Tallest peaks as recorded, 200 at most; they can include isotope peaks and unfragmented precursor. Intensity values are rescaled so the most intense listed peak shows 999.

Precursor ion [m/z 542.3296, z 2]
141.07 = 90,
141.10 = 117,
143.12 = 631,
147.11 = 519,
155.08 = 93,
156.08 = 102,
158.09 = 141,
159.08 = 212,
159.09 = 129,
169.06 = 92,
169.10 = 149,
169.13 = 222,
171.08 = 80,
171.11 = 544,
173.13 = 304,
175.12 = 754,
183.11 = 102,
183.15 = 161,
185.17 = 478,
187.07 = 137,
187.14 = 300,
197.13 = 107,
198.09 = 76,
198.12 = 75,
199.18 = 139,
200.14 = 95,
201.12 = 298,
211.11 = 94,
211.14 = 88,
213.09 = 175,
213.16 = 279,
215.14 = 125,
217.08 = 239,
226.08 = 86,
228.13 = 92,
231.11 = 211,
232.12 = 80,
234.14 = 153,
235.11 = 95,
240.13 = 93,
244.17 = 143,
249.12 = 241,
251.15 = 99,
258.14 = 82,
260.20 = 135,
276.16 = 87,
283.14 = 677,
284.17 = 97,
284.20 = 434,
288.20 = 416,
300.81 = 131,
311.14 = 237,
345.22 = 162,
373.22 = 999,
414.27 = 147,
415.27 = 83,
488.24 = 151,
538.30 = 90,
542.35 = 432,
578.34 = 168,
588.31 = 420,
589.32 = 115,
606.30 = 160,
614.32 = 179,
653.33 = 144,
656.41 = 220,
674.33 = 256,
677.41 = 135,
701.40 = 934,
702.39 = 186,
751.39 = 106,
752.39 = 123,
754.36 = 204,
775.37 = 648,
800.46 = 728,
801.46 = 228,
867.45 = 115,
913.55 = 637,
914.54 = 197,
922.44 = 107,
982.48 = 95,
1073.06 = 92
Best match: AVIVLNEGIR
Certainty: very strong, 99%
Close rivals: none in contention
Monoisotopic mass: 1082.6448 Da; Error: -0.1 ppm; Share of listed intensity explained: 34%; Backbone bonds with an ion: 7 of 9; Protein match: Carboxypeptidase D (Cpd, Q9JHW1); Position in protein: 1228-1237; Protein's organism: Rattus norvegicus; Measured neutral mass: 1082.645 Da
Annotation:
- 143.12: a2+
- 158.09: y1-NH3+
- 171.11: b2+
- 175.12: y1+
- 284.20: b3+
- 288.20: y2+
- 345.22: y3+
- 588.31: y5+
- 589.32: y5+ 13C
- 701.40: y6+
- 702.39: y6+ 13C
- 800.46: y7+
- 801.46: y7+ 13C
- 913.55: y8+
- 914.54: y8+ 13C
Probably mixed in: YFTWDPTR, 2+, precursor 543.26. Ions: b2+ 311.14, y3+ 373.22, y4+ 488.24, y5+ 674.33, y6+ 775.37, y7+ 922.44

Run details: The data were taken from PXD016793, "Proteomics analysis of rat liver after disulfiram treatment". The sample is from Rattus norvegicus. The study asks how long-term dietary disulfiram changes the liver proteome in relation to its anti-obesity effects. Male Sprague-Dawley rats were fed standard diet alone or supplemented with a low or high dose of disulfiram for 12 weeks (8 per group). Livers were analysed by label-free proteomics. The sample: strain: Sprague-Dawley; material: liver; treatment: none (standard diet alone); dose: 0 mg/kg body weight; medium: standard diet; time: 12 weeks. Protease used: trypsin. Instrument = Q Exactive; fragmentation = HCD.